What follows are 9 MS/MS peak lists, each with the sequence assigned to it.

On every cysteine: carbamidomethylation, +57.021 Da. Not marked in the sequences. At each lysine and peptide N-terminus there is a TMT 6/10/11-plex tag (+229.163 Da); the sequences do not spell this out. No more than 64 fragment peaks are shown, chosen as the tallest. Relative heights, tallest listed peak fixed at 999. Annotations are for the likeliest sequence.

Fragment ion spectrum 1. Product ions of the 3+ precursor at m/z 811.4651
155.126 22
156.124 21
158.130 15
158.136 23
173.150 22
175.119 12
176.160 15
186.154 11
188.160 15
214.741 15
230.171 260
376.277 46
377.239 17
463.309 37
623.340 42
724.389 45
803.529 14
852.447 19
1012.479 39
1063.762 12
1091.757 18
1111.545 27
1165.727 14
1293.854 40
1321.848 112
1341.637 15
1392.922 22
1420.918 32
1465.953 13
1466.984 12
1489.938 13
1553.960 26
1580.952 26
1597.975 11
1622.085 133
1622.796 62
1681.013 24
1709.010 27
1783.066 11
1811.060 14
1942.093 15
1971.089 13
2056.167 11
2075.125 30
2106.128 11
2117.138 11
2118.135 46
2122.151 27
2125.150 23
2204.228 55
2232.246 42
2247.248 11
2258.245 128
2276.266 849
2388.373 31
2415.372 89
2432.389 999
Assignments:
376.28 → y1 +K
463.31 → y2 +S
623.34 → y3 +C
724.39 → y4 +T
852.45 → y5 +Q
1012.48 → y6 +C
1111.55 → y7 +V
1341.64 → y9 +TE
2056.17 → y11 +KK
377.24 → b1 +F
1091.76 → b3 +KK
1321.85 → b5 +TE
1420.92 → b6 +V
1580.95 → b7 +C
1709.01 → b8 +Q
1063.76 → a3
1293.85 → a5
1392.92 → a6
1681.01 → a8
2432.39 → precursor
230.17 → tag ion
Sequence: FKKTEVCQTCSK - good, 90%
Monoisotopic mass: 2431.3739 Da

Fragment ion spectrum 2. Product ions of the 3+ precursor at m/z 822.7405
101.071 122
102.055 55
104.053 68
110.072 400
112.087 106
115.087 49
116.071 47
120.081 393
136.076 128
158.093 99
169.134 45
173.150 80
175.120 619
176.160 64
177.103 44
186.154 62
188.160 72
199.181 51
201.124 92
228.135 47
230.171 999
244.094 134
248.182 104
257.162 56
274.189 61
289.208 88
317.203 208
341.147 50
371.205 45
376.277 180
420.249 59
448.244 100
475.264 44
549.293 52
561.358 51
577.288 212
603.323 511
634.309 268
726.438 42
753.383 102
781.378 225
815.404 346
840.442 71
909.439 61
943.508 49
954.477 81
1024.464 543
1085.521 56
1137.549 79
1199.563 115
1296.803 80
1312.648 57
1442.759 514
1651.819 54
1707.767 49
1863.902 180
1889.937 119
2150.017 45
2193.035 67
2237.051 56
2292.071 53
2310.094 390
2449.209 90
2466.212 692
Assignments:
175.12 → y1 +R
274.19 → y2 +V
475.26 → y4 +SN
603.32 → y5 +Q
815.40 → y7 +PD
1442.76 → y12
1889.94 → y16
2150.02 → y18 +ME
317.20 → b1 +S
448.24 → b2 +M
577.29 → b3 +E
634.31 → b4 +G
781.38 → b5 +F
909.44 → b6 +Q
1024.46 → b7 +D
1137.55 → b8 +L
1651.82 → b12
1863.90 → b14 +PD
2193.04 → b17 +QSN
158.09 → y1-NH3
257.16 → y2-NH3
371.21 → y3-NH3
954.48 → y8-NH3
1085.52 → y9-NH3
1199.56 → y10-NH3
1312.65 → y11-NH3
289.21 → a1
420.25 → a2
549.29 → a3
753.38 → a5
2466.21 → precursor
228.14 → int LN
244.09 → int QD
341.15 → int PDQ
101.07 → imm Q
102.06 → imm E
104.05 → imm M
112.09 → imm R-NH3
120.08 → imm F
230.17 → tag ion
Sequence: SMEGFQDLLNMRPDQSNVR - firm, 99%
Monoisotopic mass: 2465.1994 Da

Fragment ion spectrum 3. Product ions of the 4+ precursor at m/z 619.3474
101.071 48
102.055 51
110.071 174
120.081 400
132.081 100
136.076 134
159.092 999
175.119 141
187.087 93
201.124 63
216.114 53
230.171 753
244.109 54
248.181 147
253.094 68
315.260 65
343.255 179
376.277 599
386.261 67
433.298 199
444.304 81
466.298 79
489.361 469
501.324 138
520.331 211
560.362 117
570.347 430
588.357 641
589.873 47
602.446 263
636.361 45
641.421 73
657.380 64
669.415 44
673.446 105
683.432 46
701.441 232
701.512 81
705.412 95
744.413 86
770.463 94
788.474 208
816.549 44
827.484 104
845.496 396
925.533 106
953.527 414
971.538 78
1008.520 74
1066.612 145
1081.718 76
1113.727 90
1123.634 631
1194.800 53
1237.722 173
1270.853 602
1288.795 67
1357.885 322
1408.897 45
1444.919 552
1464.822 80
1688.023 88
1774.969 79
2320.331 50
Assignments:
376.28 → y1 +K
433.30 → y2 +G
520.33 → y3 +S
705.41 → y5 +GQ
466.30 → b2 +VH
953.53 → b7
1066.61 → b8 +L
1123.63 → b9 +G
1464.82 → b12 +IID
925.53 → a7
101.07 → imm Q
102.06 → imm E
110.07 → imm H
120.08 → imm F
230.17 → tag ion
Sequence: VHLSTGELGIIDSAFGQSGK - good, 90%
Monoisotopic mass: 2473.3582 Da

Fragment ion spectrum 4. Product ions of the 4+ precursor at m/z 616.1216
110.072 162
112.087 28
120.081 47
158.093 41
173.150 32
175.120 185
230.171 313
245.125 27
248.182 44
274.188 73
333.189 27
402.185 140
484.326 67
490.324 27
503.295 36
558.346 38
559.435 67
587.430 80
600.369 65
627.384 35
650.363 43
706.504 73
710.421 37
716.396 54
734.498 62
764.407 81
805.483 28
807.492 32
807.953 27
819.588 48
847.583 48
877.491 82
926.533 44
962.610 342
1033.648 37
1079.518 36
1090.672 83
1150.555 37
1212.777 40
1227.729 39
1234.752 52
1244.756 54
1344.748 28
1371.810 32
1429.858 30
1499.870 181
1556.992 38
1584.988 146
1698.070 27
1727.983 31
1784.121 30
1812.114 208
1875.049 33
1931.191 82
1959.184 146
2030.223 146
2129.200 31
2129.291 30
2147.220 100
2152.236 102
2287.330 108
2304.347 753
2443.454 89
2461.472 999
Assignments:
175.12 → y1 +R
333.19 → y3 +AS
503.30 → y5 +AV
650.36 → y6 +F
764.41 → y7 +N
877.49 → y8 +L
1234.75 → y9 +K
1371.81 → y10 +H
1499.87 → y12 +AG
807.95 → y13^2 +D
1727.98 → y14 +L
1875.05 → y15 +F
587.43 → b1 +K
734.50 → b2 +F
847.58 → b3 +L
962.61 → b4 +D
1033.65 → b5 +A
1090.67 → b6 +G
1227.73 → b7 +H
1584.99 → b8 +K
1698.07 → b9 +L
1812.11 → b10 +N
1959.18 → b11 +F
2030.22 → b12 +A
2129.29 → b13 +V
158.09 → y1-NH3
245.13 → y2-NH3
559.44 → a1
706.50 → a2
819.59 → a3
1556.99 → a8
1784.12 → a10
1931.19 → a11
2461.47 → precursor
110.07 → imm H
112.09 → imm R-NH3
120.08 → imm F
230.17 → tag ion
Sequence: KFLDAGHKLNFAVASR - firm, 99%
Monoisotopic mass: 2460.4574 Da

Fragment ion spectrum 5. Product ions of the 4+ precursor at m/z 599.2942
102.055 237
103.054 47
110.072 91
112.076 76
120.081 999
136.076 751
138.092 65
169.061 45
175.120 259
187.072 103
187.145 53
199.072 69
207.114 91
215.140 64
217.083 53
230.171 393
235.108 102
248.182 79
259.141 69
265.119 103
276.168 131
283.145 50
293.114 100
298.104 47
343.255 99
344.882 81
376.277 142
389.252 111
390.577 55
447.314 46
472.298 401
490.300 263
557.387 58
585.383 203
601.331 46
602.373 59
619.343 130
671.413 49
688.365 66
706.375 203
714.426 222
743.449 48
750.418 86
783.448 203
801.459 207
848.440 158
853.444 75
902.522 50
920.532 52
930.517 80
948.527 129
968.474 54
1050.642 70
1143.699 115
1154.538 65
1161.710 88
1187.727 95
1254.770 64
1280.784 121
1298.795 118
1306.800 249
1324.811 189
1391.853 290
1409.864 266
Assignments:
175.12 → y1 +R
276.17 → y2 +T
389.25 → y3 +L
490.30 → y4 +T
619.34 → y5 +E
706.38 → y6 +S
853.44 → y7 +F
968.47 → y8 +D
1154.54 → y10 +GE
343.26 → b1 +I
472.30 → b2 +E
585.38 → b3 +I
714.43 → b4 +E
801.46 → b5 +S
948.53 → b6 +F
259.14 → y2-NH3
601.33 → y5-H2O
688.37 → y6-H2O
783.45 → b5-H2O
930.52 → b6-H2O
557.39 → a3
920.53 → a6
169.06 → int EG-H2O
187.07 → int EG
187.15 → int TL-CO
199.07 → int ES-H2O
207.11 → int SF-CO
215.14 → int TL
217.08 → int ES
235.11 → int SF
265.12 → int YE-CO
293.11 → int YE
102.06 → imm E
120.08 → imm F
136.08 → imm Y
230.17 → tag ion
Sequence: IEIESFYEGEDFSETLTR - firm, 99%
Monoisotopic mass: 2393.1477 Da

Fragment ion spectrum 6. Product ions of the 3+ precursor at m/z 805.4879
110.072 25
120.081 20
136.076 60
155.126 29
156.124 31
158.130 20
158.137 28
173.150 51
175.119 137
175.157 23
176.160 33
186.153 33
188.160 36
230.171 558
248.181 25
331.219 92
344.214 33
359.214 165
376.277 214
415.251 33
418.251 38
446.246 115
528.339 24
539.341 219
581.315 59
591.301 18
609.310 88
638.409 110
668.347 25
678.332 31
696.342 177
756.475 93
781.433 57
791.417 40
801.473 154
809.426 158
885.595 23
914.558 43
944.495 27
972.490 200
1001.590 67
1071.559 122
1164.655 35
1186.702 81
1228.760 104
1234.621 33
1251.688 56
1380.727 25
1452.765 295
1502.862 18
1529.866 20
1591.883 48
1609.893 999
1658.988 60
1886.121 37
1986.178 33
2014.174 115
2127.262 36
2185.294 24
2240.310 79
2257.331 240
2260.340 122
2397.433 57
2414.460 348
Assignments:
175.12 → y1 +R
756.48 → y6
1228.76 → y8 +KD
1529.87 → y10 +WD
344.21 → b1 +N
415.25 → b2 +A
528.34 → b3 +L
885.60 → b4 +K
1186.70 → b6 +WD
1658.99 → b8 +KD
1886.12 → b10 +NL
2014.17 → b11 +Q
2127.26 → b12 +I
1986.18 → a11
2414.46 → precursor
230.17 → tag ion
Sequence: NALKWDKDNLQILR - good, 90%
Monoisotopic mass: 2413.4414 Da

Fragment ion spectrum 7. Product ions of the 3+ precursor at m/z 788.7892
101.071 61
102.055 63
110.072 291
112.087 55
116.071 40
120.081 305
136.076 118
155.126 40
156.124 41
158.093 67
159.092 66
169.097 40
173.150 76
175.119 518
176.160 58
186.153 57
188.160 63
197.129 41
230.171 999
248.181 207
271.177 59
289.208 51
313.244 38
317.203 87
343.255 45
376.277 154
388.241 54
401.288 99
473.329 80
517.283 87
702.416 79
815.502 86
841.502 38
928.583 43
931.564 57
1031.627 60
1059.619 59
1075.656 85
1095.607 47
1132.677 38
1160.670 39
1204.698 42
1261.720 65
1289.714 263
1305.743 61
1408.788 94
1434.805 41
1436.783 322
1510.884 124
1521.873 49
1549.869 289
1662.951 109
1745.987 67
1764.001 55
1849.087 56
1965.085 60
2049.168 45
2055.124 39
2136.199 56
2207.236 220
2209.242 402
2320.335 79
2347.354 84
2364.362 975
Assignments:
175.12 → y1 +R
401.29 → y3 +IL
702.42 → y6 +TAE
815.50 → y7 +I
928.58 → y8 +I
1075.66 → y9 +F
1204.70 → y10 +E
1305.74 → y11 +T
317.20 → b1 +S
388.24 → b2 +A
517.28 → b3 +E
931.56 → b5 +GK
1059.62 → b6 +Q
1160.67 → b7 +T
1289.71 → b8 +E
1436.78 → b9 +F
1549.87 → b10 +I
1662.95 → b11 +I
1764.00 → b12 +T
158.09 → y1-NH3
271.18 → y2-NH3
1745.99 → b12-H2O
289.21 → a1
1031.63 → a6
1132.68 → a7
1261.72 → a8
1408.79 → a9
1521.87 → a10
2364.36 → precursor
101.07 → imm Q
102.06 → imm E
112.09 → imm R-NH3
120.08 → imm F
230.17 → tag ion
Sequence: SAEGKQTEFIITAEILR - firm, 99%
Monoisotopic mass: 2363.3466 Da

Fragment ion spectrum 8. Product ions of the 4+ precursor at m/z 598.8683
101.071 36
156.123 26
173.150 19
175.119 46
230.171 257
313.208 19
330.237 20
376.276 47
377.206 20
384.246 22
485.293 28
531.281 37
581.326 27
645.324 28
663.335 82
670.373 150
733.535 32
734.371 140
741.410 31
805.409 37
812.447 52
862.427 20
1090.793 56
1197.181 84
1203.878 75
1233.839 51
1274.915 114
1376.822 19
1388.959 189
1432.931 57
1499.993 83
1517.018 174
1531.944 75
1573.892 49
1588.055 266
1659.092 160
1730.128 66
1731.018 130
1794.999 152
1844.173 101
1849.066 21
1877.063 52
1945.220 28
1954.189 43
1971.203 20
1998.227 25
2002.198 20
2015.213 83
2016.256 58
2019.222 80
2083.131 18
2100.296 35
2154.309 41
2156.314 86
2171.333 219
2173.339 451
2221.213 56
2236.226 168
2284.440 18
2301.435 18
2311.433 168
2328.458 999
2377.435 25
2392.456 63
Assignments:
376.28 → y1 +K
733.54 → y2 +K
1090.79 → y3 +K
1203.88 → y4 +I
1274.92 → y5 +A
1388.96 → y6 +N
1517.02 → y7 +Q
1588.06 → y8 +A
1659.09 → y9 +A
1730.13 → y10 +A
1844.17 → y11 +N
1945.22 → y12 +T
2016.26 → y13 +A
377.21 → b1 +M[Oxidation]
663.34 → b4 +ATN
734.37 → b5 +A
805.41 → b6 +A
1499.99 → y7-NH3
384.25 → b2-CH4SO
485.29 → b3-CH4SO
531.28 → b3-H2O
645.32 → b4-H2O
670.37 → b5-CH4SO
741.41 → b6-CH4SO
812.45 → b7-CH4SO
2392.46 → precursor
101.07 → imm Q
230.17 → tag ion
Sequence: M[Oxidation]ATNAAAQNAIKKK - firm, 99%
Monoisotopic mass: 2391.4443 Da

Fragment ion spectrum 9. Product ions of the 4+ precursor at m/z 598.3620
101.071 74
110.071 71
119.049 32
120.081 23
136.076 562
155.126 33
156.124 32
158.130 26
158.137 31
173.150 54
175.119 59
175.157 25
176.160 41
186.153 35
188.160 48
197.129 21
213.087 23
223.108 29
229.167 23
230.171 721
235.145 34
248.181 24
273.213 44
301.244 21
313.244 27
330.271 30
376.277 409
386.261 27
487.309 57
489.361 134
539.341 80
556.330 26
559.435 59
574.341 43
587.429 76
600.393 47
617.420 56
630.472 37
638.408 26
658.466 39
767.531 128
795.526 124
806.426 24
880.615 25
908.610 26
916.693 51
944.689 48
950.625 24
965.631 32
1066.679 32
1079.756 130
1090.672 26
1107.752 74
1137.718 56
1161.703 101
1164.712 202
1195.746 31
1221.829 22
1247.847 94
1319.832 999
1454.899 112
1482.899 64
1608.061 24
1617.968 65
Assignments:
376.28 → y1 +K
489.36 → y2 +I
617.42 → y3 +Q
587.43 → b1 +K
944.69 → b2 +K
1107.75 → b3 +Y
1319.83 → b5 +PD
1482.90 → b6 +Y
600.39 → y3-NH3
559.44 → a1
916.69 → a2
1079.76 → a3
1454.90 → a6
213.09 → int PD
101.07 → imm Q
136.08 → imm Y
230.17 → tag ion
Sequence: KKYPDYYQQIK - firm, 99%
Monoisotopic mass: 2389.4181 Da

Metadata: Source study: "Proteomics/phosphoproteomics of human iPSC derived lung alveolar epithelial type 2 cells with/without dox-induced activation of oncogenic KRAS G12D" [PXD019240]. The origin of the sample is Homo sapiens. Protease for the digest: trypsin. Acquired on Q Exactive HF-X. Charge deconvolution was applied to those fragments whose charge was readable.